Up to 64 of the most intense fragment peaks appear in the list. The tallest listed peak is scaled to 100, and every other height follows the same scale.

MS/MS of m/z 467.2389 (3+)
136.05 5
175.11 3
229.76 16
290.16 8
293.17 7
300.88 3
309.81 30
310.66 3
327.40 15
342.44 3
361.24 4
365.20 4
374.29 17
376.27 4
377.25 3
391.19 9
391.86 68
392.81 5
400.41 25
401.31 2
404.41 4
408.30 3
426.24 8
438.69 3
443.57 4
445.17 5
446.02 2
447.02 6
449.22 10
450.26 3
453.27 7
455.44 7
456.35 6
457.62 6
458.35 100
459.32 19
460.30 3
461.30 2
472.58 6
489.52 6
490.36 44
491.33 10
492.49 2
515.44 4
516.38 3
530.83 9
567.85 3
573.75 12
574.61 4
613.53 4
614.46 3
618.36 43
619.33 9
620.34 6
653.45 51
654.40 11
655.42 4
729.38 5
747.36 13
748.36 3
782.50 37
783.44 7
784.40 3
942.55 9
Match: [TMT6plex]-FLYEC[Carbamidomethyl]PWR (prob. 0.99)
Elemental formula: C64[13C]4H95N14[15N]O15S
Calculated monoisotopic mass: 1398.6957 Da
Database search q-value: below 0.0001
Organism: Homo sapiens
Neutral mass: 1398.695 Da
Fragment assignments:
458.35  y3
391.86  b4++
653.45  b3
490.36  b2
618.36  y4
782.50  b4
309.81  y4++
459.32  y3 13C
374.29  y5++
229.76  y3++
327.40  b3++
747.36  y5
654.40  b3 13C
491.33  b2 13C
619.33  y4 13C
942.55  b5
783.44  b4 13C
729.38  y5-H2O
136.05  immonium Y
361.24  y2
613.53  b7++
748.36  y5 13C
175.11  y1

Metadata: Sample species: Homo sapiens. Proteins were subjected to digestion with trypsin. MS/MS on Orbitrap Fusion, fragmentation by CID. The fragment scans are low resolution (about ±0.5 m/z).